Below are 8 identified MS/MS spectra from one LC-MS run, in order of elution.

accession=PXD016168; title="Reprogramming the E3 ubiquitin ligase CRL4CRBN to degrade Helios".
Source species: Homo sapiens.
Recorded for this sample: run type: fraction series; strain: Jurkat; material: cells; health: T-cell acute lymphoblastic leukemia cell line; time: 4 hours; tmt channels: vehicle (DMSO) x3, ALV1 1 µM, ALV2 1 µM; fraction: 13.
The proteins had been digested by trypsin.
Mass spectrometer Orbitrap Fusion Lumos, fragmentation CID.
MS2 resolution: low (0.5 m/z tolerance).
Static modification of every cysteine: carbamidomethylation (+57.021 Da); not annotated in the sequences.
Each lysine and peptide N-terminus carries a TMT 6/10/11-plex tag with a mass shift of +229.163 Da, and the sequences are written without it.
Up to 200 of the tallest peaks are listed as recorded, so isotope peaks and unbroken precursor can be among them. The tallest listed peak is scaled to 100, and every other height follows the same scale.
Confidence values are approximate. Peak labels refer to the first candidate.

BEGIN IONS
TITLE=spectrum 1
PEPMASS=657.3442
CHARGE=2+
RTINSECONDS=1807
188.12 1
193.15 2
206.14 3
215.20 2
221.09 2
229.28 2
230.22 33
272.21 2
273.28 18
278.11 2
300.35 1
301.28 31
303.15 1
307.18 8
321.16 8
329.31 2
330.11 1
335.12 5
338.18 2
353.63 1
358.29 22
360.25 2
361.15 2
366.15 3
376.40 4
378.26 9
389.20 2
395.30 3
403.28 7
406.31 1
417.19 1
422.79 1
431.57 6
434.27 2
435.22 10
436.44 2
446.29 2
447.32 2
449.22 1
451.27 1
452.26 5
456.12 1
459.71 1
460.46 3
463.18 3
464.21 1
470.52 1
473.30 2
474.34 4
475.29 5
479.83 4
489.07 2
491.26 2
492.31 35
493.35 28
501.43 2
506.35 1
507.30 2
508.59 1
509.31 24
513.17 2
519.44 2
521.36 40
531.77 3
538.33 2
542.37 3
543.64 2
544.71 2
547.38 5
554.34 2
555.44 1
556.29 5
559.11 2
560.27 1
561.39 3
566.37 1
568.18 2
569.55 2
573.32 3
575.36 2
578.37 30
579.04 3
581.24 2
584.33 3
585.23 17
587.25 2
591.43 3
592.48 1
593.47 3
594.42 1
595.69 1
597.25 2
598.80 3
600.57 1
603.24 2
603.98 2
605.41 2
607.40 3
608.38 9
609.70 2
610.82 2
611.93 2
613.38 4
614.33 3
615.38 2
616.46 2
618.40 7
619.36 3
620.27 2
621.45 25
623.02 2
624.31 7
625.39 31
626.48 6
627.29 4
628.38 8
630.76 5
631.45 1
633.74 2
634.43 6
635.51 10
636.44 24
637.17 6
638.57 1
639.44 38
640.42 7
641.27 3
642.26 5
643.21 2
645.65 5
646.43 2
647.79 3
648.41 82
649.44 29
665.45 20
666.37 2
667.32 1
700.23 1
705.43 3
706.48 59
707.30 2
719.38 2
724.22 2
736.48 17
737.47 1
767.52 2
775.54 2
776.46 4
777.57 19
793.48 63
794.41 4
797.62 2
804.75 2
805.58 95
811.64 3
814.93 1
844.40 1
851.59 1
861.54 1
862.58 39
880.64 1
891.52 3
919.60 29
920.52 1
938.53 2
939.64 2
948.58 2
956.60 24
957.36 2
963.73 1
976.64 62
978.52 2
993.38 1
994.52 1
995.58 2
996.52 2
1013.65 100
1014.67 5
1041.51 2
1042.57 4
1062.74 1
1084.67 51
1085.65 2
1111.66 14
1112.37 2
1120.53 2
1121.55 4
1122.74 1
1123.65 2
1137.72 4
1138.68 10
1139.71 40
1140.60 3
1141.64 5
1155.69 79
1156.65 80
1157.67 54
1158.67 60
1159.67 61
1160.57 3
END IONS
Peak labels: y3 +GYR at 395.30, y4 +G at 452.26, y5 +G at 509.31, y6 +V at 608.38, y7 +G at 665.45, y8 +A at 736.48, y9 +G at 793.48, y10 +Y at 956.60, y11 +G at 1013.65, b1 +A at 301.28, b2 +G at 358.29, b3 +Y at 521.36, b4 +G at 578.37, b5 +A at 649.44, b6 +G at 706.48, b7 +V at 805.58, b8 +G at 862.58, b9 +G at 919.60, b10 +G at 976.64, b11 +Y at 1139.71, y2-NH3 at 321.16, y3-NH3 at 378.26, y4-NH3 at 435.22, y5-NH3 at 492.31, y6-NH3 at 591.43, y9-NH3 at 776.46, a1 at 273.28, a5 at 621.45, a7 at 777.57, a11 at 1111.66, parent-H2O++ at 648.41, y6-NH3 iso1 at 592.48, y7 iso1 at 666.37, b6 iso1 at 707.30, y8 iso1 at 737.47, y9 iso1 at 794.41, b9 iso1 at 920.52, y11 iso1 at 1014.67, b11 iso1 at 1140.60
Rank 1: AGYGAGVGGGYR
How sure: secure

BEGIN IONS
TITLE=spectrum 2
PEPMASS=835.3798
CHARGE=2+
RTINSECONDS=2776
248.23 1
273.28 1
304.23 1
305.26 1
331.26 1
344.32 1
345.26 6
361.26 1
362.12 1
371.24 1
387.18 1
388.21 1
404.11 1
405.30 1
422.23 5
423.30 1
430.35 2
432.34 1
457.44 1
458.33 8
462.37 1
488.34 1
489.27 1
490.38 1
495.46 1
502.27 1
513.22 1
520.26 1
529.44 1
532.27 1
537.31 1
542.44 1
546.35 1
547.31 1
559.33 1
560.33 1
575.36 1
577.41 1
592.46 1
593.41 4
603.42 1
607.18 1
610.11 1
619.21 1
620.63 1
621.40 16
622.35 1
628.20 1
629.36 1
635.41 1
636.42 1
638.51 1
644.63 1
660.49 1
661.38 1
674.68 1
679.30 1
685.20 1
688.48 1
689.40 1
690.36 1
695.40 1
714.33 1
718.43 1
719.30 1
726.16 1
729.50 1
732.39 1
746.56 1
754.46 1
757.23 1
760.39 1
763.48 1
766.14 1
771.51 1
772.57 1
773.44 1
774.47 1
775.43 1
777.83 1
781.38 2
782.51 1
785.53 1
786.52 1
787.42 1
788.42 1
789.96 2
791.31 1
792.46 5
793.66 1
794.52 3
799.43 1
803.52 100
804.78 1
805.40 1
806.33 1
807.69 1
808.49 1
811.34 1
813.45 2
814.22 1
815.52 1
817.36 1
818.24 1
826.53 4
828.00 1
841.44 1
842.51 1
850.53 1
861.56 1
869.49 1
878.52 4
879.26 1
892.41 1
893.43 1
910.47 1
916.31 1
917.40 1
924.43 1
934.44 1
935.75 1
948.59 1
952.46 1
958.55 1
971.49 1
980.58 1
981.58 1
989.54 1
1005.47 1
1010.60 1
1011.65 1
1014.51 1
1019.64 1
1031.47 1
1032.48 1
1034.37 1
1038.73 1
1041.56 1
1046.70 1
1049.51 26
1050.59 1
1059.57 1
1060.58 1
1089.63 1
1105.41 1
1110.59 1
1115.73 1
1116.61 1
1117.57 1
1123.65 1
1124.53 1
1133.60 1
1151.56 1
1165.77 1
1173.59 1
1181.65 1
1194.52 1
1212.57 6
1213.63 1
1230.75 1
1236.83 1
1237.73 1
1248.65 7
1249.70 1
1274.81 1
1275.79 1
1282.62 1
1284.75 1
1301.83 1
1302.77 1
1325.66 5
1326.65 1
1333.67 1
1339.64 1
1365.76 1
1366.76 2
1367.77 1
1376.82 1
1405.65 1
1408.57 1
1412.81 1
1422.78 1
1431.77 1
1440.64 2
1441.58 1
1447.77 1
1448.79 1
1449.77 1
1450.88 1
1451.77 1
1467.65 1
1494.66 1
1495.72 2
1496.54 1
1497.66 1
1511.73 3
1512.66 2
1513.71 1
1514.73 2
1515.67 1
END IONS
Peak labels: y3 +CSR at 422.23, y7 at 792.46, y9 +PC at 1049.51, y10 +Y at 1212.57, y11 +L at 1325.66, b1 +D at 345.26, b2 +L at 458.33, b3 +Y at 621.40, b5 +PC at 878.52, b9 at 1248.65, a2 at 430.35, a3 at 593.41, parent-H2O++ at 826.53, y3 iso1 at 423.30, b3 iso1 at 622.35, y9 iso1 at 1050.59, y10 iso1 at 1213.63, b9 iso1 at 1249.70, y11 iso1 at 1326.65
Rank 1: DLYPCPGTDCSR
How sure: secure

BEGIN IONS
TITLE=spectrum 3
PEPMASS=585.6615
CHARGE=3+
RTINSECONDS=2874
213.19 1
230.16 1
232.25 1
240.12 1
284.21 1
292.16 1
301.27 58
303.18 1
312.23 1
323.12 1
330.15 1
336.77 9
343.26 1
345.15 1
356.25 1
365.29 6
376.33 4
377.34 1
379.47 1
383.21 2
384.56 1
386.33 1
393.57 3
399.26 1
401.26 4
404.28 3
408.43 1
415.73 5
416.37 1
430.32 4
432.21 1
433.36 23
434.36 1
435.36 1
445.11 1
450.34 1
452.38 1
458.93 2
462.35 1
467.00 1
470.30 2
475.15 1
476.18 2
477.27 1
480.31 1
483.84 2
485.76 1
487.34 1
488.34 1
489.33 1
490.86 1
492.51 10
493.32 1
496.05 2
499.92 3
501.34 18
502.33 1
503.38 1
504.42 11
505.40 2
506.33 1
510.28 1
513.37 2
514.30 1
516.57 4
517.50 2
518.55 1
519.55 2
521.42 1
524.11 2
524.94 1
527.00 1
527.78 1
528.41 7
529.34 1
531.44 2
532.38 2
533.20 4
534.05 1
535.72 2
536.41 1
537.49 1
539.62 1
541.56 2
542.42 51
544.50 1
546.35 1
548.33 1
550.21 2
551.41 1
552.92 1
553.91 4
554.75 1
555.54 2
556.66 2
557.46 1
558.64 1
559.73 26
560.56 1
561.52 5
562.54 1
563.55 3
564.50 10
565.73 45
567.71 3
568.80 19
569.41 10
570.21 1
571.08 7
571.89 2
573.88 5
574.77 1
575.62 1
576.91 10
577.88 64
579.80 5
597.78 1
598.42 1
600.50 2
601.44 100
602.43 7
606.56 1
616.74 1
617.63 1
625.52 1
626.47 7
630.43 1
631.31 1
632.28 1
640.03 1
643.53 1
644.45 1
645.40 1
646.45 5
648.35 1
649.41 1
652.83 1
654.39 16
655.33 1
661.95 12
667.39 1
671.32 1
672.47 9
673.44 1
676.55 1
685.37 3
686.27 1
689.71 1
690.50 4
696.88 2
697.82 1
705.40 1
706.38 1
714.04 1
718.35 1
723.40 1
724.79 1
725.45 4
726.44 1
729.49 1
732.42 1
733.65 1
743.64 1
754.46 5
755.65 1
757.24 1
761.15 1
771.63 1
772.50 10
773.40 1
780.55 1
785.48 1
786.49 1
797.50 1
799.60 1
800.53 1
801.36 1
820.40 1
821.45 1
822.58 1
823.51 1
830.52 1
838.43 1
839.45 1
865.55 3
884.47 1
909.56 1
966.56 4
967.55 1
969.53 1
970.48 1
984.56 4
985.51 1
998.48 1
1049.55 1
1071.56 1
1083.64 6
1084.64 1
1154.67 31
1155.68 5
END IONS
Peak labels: y1 +K at 376.33, y2 +G at 433.36, y3 +A at 504.42, y4 +P at 601.44, y5 +A at 672.47, y5++ at 336.77, y8++ +PDV at 492.51, b1 +A at 301.27, b2 +E at 430.32, b3 +A at 501.34, b5 +PS at 685.37, b6 +S at 772.50, b8 +PD at 984.56, b9 +V at 1083.64, b9++ at 542.42, b10 +A at 1154.67, b10++ at 577.88, b11++ +P at 626.47, b12++ +A at 661.95, b13++ +G at 690.50, b10-H2O++ at 568.80, y12-H2O++ or y5-H2O at 654.39, y1 iso1 at 377.34, y2 iso1 at 434.36, b3 iso1 at 502.33, y3 iso1 at 505.40, y4 iso1 at 602.43, y5 iso1 at 673.44, b5 iso1 at 686.27, b6 iso1 at 773.40, b8 iso1 at 985.51, b9 iso1 at 1084.64, b10 iso1 at 1155.68
Rank 1: AEAPSSPDVAPAGK
How sure: secure

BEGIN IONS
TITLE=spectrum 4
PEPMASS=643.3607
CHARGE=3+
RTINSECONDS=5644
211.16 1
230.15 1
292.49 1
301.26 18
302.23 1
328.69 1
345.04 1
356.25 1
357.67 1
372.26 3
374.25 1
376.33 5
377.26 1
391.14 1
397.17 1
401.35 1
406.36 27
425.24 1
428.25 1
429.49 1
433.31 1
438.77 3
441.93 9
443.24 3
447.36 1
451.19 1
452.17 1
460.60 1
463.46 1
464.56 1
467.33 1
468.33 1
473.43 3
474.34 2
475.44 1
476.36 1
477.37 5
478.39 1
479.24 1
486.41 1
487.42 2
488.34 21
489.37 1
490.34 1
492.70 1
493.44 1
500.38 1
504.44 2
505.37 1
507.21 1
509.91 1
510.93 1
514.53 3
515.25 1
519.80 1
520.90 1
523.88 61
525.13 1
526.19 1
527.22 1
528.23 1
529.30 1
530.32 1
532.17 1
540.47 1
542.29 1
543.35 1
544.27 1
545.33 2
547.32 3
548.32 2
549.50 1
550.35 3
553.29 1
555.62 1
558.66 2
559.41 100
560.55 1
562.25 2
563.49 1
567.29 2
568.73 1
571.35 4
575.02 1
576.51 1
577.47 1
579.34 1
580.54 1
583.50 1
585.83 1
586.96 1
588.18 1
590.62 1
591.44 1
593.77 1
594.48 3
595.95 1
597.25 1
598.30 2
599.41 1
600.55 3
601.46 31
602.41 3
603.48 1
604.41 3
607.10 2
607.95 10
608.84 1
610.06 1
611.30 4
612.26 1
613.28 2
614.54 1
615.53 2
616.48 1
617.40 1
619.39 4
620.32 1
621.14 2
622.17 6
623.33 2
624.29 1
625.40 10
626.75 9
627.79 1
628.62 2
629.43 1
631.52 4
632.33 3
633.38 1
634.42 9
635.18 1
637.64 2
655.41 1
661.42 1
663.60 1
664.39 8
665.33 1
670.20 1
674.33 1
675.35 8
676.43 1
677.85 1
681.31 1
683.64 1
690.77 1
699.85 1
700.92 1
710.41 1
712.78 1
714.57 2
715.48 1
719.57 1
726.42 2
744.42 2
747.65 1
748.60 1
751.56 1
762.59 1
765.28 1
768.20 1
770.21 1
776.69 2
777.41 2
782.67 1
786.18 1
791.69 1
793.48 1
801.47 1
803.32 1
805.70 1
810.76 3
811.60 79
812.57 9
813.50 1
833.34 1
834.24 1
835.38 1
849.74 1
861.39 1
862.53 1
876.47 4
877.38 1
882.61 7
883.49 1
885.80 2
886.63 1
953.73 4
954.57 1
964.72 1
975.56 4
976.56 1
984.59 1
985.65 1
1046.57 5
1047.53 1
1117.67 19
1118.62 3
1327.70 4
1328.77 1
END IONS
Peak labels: y1 +K at 376.33, y2 +Q at 504.44, y3 +P at 601.46, y3++ at 301.26, y5 +PL at 811.60, y5++ at 406.36, y6 +A at 882.61, y6++ at 441.93, y7 +A at 953.73, y7++ at 477.37, b3 +DMA at 547.32, b4 +G at 604.41, b5 +A at 675.35, b8 +SGG at 876.47, b8++ at 438.77, b9 +V at 975.56, b9++ at 488.34, b10 +A at 1046.57, b10++ at 523.88, b11 +A at 1117.67, b11++ at 559.41, b12++ +P at 607.95, b13 +L at 1327.70, b13++ at 664.39, b11-H2O++ at 550.35, y1 iso1 at 377.26, y3 iso1 at 602.41, b5 iso1 at 676.43, y5 iso1 at 812.57, b8 iso1 at 877.38, y6 iso1 at 883.49, y7 iso1 at 954.57, b9 iso1 at 976.56, b10 iso1 at 1047.53, b11 iso1 at 1118.62, b13 iso1 at 1328.77
Rank 1: DMAGASGGVAAPLPQK
How sure: secure

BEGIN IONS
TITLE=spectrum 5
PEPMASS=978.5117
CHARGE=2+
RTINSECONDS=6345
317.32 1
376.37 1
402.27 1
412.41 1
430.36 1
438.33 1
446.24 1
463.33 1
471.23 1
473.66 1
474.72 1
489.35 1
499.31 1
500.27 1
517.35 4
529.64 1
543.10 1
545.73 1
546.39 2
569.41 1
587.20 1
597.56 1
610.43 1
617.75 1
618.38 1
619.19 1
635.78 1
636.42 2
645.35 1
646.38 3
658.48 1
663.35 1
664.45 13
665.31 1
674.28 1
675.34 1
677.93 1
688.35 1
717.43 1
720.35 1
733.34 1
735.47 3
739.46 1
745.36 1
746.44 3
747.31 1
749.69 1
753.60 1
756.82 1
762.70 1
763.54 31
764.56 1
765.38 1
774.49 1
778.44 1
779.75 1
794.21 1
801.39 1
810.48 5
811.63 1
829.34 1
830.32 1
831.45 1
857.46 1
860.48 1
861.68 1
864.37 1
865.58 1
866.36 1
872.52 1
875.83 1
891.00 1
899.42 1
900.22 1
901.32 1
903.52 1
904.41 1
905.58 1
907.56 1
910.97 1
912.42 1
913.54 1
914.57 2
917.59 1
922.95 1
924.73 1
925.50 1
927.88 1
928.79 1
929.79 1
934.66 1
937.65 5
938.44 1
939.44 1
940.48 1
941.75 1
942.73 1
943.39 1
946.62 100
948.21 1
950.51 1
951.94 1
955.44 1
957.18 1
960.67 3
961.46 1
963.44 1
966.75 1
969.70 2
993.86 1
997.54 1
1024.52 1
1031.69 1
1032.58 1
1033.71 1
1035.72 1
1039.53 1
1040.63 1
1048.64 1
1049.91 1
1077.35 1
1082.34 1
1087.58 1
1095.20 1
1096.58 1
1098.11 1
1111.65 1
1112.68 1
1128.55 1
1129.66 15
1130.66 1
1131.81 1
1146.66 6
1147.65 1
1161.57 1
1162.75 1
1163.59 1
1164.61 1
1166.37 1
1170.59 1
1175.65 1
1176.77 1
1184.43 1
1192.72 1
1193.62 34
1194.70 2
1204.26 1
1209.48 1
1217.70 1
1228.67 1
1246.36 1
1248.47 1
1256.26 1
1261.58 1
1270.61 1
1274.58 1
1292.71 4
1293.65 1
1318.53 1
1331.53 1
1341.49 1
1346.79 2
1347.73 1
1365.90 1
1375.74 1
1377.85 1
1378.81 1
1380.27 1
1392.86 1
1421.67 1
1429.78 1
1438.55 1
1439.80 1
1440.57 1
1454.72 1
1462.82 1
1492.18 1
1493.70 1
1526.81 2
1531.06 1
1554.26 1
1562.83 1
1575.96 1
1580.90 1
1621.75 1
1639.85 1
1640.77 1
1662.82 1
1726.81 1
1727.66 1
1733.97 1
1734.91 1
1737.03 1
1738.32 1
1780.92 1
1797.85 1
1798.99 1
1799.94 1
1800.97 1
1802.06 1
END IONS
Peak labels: y5 at 810.48, y9 at 1193.62, y10 +V at 1292.71, b3 +SLS at 517.35, b4 +F at 664.45, b5 +V at 763.54, b9 at 1146.66, b11 +AE at 1346.79, b4-H2O at 646.38, b5-NH3 at 746.44, b9-NH3 at 1129.66, a5 at 735.47, parent-H2O++ at 969.70, b4 iso1 at 665.31, b5-NH3 iso1 at 747.31, b5 iso1 at 764.56, y5 iso1 at 811.63, b9-NH3 iso1 at 1130.66, b9 iso1 at 1147.65, y9 iso1 at 1194.70, y10 iso1 at 1293.65, b11 iso1 at 1347.73
Rank 1: SLSFVPGNDAEM(+15.99)SK
How sure: secure

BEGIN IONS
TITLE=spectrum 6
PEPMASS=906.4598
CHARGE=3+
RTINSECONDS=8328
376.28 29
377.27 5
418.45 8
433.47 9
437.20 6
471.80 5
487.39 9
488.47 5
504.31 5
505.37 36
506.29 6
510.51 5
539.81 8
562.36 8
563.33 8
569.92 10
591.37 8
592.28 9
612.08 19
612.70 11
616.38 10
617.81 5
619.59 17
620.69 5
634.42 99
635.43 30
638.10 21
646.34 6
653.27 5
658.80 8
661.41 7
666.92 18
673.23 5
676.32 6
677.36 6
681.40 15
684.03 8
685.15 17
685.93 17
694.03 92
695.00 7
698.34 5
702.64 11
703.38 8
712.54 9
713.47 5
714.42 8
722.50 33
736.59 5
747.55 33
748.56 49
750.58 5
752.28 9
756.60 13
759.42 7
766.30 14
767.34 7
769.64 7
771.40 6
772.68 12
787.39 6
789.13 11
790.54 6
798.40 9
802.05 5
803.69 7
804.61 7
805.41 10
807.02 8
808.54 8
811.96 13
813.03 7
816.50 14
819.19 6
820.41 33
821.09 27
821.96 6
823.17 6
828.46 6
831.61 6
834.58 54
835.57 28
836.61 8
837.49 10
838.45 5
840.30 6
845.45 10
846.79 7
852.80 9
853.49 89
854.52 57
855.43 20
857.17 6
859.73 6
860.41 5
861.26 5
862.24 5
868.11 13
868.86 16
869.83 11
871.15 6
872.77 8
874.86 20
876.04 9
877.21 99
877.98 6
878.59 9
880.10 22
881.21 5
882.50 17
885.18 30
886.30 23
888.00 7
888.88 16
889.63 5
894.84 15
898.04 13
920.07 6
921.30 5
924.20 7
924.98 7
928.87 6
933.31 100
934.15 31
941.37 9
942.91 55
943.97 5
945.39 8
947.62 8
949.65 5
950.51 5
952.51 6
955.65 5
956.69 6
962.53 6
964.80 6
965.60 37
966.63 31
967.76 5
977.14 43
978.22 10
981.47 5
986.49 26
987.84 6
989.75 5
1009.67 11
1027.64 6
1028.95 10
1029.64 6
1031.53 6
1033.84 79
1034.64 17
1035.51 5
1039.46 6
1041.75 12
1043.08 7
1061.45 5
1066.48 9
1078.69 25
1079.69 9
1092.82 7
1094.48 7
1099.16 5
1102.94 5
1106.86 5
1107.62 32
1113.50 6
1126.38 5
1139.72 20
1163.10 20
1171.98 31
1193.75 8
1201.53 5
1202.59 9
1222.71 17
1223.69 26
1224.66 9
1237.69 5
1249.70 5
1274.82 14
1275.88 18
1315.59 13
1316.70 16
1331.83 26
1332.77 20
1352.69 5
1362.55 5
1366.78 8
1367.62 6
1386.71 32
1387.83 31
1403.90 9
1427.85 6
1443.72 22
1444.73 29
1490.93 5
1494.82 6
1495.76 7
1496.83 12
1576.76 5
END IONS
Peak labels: y1 +K at 376.28, y3 +EE at 634.42, y4 +I at 747.55, y5 +S at 834.58, y6 +M at 965.60, y7 +I at 1078.69, y9 +PV at 1274.82, y9++ at 638.10, y10 +G at 1331.83, y16++ at 933.31, b5 at 853.49, b10 at 1315.59, b11 +A at 1386.71, b11++ at 694.03, b12 +G at 1443.72, b12++ at 722.50, b14++ +PV at 820.41, b15++ +I at 877.21, b16++ +M at 942.91, b20++ at 1171.98, y5-H2O at 816.50, y6-H2O at 947.62, b15-H2O++ at 868.11, b18-H2O++ at 1033.84, a3 at 591.37, y2-H2O or b2-H2O at 487.39, y2 or b2 at 505.37, y1 iso1 at 377.27, y3 iso1 at 635.43, y5 iso1 at 835.57, b5 iso1 at 854.52, y7 iso1 at 1079.69, y10 iso1 at 1332.77, b11 iso1 at 1387.83
Rank 1: QM(+15.99)NM(+15.99)SPPPGNAGPVIMSIEEK
How sure: secure

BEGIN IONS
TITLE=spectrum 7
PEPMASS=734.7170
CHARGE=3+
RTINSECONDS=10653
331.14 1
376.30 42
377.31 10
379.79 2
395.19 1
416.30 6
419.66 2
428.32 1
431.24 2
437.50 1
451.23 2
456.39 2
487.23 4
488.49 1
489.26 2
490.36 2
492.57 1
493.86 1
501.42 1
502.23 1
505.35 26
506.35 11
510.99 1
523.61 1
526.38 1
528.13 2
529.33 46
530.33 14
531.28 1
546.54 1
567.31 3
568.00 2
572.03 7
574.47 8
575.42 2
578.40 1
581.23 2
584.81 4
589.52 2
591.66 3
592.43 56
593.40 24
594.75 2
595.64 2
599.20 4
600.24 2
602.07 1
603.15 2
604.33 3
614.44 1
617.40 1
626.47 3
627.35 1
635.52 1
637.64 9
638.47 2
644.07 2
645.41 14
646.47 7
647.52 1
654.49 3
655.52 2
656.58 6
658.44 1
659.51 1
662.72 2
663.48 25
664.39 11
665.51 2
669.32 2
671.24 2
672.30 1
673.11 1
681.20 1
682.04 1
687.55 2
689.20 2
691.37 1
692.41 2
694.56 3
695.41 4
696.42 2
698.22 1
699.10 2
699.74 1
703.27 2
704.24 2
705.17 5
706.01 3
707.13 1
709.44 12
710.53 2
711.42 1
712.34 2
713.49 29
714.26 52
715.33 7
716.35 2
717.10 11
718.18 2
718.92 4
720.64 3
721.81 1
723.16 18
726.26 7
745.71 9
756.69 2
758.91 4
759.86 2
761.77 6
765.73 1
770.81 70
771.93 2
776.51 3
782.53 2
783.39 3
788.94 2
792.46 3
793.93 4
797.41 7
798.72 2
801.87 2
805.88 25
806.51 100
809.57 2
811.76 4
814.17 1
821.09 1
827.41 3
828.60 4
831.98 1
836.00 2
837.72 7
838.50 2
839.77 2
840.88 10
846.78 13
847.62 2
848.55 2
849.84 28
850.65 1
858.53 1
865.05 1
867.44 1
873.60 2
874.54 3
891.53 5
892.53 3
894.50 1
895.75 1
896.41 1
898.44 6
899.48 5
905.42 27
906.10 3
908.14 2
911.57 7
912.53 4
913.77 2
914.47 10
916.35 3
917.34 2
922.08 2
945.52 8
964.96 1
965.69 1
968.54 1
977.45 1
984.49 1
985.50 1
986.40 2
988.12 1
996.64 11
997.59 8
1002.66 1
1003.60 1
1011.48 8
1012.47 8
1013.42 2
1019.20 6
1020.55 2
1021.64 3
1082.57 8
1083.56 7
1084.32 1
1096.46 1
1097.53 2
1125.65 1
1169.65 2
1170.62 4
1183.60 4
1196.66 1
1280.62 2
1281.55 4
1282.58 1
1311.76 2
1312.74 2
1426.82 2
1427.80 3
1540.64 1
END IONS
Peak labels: y1 +K at 376.30, y2 +E at 505.35, y3 +S at 592.43, y4 +A at 663.48, y5 +L at 776.51, y6 +D at 891.53, y7 +E at 1020.55, y11++ at 745.71, b2 +DA at 416.30, b3 +L at 529.33, b4 +P at 626.47, b5 +S at 713.49, b8 +PGE at 996.64, b11 +WED at 1426.82, b11++ at 714.26, b12++ +L at 770.81, b13++ +A at 805.88, b14++ +S at 849.84, y4-H2O at 645.41, y6-NH3 at 874.54, b5-H2O at 695.41, y1 iso1 at 377.31, y2 iso1 at 506.35, b3 iso1 at 530.33, y3 iso1 at 593.40, b4 iso1 at 627.35, y4 iso1 at 664.39, b5-H2O iso1 at 696.42, y6 iso1 at 892.53, b8 iso1 at 997.59, b11 iso1 at 1427.80
Rank 1: DALPSPGEWEDLASEK
How sure: secure

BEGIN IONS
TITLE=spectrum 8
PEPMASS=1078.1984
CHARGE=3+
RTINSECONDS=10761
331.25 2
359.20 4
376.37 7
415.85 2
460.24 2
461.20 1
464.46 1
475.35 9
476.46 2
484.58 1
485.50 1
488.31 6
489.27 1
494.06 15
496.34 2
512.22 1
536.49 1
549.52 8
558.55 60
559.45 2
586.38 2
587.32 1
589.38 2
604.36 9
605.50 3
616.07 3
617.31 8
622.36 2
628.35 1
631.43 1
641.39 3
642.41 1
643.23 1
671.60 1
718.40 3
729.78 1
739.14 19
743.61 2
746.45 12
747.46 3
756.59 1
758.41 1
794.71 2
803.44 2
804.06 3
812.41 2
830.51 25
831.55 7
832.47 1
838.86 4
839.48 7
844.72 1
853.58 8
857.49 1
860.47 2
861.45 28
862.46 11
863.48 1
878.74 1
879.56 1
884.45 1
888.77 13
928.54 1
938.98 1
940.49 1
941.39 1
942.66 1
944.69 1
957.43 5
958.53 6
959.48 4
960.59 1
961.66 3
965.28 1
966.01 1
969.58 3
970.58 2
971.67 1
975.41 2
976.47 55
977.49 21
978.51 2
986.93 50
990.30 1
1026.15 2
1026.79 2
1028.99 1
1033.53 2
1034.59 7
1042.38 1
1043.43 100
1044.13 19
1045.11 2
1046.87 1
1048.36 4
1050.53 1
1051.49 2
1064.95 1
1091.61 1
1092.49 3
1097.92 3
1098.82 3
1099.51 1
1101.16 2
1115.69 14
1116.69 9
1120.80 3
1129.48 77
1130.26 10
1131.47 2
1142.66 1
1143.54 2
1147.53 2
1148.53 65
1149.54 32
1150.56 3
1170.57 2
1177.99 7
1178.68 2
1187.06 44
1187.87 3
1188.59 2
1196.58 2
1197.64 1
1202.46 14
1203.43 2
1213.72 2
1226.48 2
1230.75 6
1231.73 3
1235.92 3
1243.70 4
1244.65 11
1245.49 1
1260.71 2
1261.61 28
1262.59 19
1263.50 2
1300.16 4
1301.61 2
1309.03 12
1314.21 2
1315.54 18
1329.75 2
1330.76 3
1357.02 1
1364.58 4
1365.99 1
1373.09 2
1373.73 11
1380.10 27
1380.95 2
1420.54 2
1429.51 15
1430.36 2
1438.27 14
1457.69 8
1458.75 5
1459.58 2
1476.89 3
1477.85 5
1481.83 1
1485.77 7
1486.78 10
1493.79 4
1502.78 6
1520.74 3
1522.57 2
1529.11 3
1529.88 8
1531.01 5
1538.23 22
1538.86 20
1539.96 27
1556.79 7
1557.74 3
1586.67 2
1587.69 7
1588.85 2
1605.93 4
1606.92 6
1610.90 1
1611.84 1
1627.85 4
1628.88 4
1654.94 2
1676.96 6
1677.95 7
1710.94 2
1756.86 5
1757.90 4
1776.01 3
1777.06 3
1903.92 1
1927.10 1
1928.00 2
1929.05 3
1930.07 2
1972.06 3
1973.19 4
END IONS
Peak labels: y1 +K at 376.37, y2 +V at 475.35, y3 +E at 604.36, y5 +PE at 830.51, y6++ +R at 494.06, y7 +E at 1115.69, y7++ at 558.55, y8 +D at 1230.75, y9 +V at 1329.75, y10 +F at 1476.89, y10++ at 739.14, y11 +E at 1605.93, y12 +A at 1676.96, y13 +V at 1776.01, y13++ at 888.77, y15 +PV at 1972.06, y15++ at 986.93, y16++ +L at 1043.43, y18++ +GD at 1129.48, y19++ +D at 1187.06, y21++ +ED at 1309.03, b1 +E at 359.20, b2 +E at 488.31, b3 +E at 617.31, b4 +E at 746.45, b5 +D at 861.45, b6 +D at 976.47, b7 +G at 1033.53, b8 +D at 1148.53, b9 +L at 1261.61, b11 +PV at 1457.69, b12 +V at 1556.79, b13 +A at 1627.85, b14 +E at 1756.86, b19++ at 1202.46, b21++ +PE at 1315.54, b22++ +E at 1380.10, b23++ +V at 1429.51, y6-NH3 at 969.58, y8-NH3 at 1213.72, b12-H2O at 1538.86, a1 at 331.25, a2 at 460.24, a3 at 589.38, a4 at 718.40, y2 iso1 at 476.46, b2 iso1 at 489.27, y3 iso1 at 605.50, b4 iso1 at 747.46, y5 iso1 at 831.55, b5 iso1 at 862.46, y6-NH3 iso1 at 970.58, b6 iso1 at 977.49, y7 iso1 at 1116.69, b8 iso1 at 1149.54, y8 iso1 at 1231.73, b9 iso1 at 1262.59, b12 iso1 at 1557.74, b13 iso1 at 1628.88, y12 iso1 at 1677.95, b14 iso1 at 1757.90, y13 iso1 at 1777.06, y15 iso1 at 1973.19
Rank 1: EEEEDDGDLPVVAEFVDERPEEVK
How sure: secure